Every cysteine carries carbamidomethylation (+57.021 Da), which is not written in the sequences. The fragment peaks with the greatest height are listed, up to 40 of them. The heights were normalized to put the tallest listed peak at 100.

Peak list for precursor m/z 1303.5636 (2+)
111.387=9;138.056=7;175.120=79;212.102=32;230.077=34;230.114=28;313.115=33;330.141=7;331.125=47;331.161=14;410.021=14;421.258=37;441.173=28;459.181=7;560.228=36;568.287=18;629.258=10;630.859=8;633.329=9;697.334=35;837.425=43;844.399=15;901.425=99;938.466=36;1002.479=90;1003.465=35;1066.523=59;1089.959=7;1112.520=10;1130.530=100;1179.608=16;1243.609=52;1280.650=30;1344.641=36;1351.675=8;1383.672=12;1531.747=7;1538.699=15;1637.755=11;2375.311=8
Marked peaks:
- y1 +R, 175.120
- y3 +FV, 421.258
- y4 +M(ox), 568.287
- y5 +E, 697.334
- y6 +F, 844.399
- y7 +G, 901.425
- y8 +T, 1002.479
- y9 +Q, 1130.530
- y10 +L, 1243.609
- y11 +T, 1344.641
- b2 +DN, 230.077
- b3 +T, 331.125
- b4 +Q, 459.181
- b5 +T, 560.228
- y7-64, 837.425
- y8-64, 938.466
- y9-18, 1112.520
- y10-64, 1179.608
- b3-18, 313.115
- b4-18, 441.173
- b6-18, 629.258
- int. TQ-18, 212.102
- int. TQ, 230.114
- int. TQT, 331.161
Possible identities:
* DNTQTSSNGGNDATLQTGFEM(ox)FVR [probable, 90%]
Modified residues: oxidation on M21
Chemical formula: C106H164N32O43S
Monoisotopic mass: 2605.1351 Da
Precursor error: -8.6 ppm
Share of listed intensity explained: 79%
Bonds covered: 14 of 23
Protein match: Uncharacterized protein (Tb03.48K5.60, Q582S6)
Protein positions: 46-69
Precursor neutral mass: 2605.113 Da
Order taken from the database: D1-N2, S6-A13, F22-V23

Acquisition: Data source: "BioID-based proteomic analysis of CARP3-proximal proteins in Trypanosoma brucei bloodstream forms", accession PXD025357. The analysed material came from Trypanosoma brucei. Recorded for this sample: material: cells; time: bloodstream form. The protease used was trypsin. MS instrument: Q Exactive. Fragment peaks have been charge-reduced to 1+ wherever their charge could be determined.